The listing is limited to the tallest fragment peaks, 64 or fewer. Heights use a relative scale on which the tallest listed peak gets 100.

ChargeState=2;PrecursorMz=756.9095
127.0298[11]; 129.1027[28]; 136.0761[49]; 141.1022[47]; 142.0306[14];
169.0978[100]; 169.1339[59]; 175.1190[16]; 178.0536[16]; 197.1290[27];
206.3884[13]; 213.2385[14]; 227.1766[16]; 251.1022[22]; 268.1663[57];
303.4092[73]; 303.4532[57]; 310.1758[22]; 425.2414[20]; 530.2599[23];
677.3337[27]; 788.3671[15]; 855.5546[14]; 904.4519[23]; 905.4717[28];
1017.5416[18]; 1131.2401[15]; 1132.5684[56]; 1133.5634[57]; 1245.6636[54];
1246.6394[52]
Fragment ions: 169.0978: b2, 169.1339: internal-PV-CO, 268.1663: b3, 1133.5634: y9+i, 1132.5684: y9, 1245.6636: y10, 136.0761: imm(Y), 141.1022: a2, 129.1027: y1-H2O, 197.1290: internal-PV, 677.3337: y5, 530.2599: y4, 904.4519: y7, 310.1758: y2, 425.2414: internal-PVID, 1017.5416: y8, 788.3671: y6-NH3
Possible identities:
* APVIDLVQFGYYK | 99%
Mods: none
Elemental formula: C74H109N15O19
Calculated monoisotopic mass: 1511.8024 Da
Error: +1.3 ppm
Share of listed intensity explained: 65%
Source protein: Large ribosomal subunit protein uL15 (Dvir\GJ17732, B4LT63)
Protein positions: 99-111
Organism: Drosophila virilis
Measured neutral mass: 1511.804 Da

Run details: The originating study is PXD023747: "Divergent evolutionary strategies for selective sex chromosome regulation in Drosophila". Sample source (organism): Drosophila virilis. The study asks how the dosage compensation complex selects X-chromosome binding sites in Drosophila virilis compared with D. melanogaster. FLAG-tagged virilis MSL2 was affinity-purified and its interacting proteins identified by label-free mass spectrometry against FLAG-only control pull-downs, with 4 biological replicates each. Recorded for this sample: treatment: FLAG pull-down of MSL2vir-FLAG; extract: anti-FLAG affinity purification, on-bead tryptic digest. Protein digestion was performed with trypsin. Instrument = Q Exactive HF; fragmentation = HCD.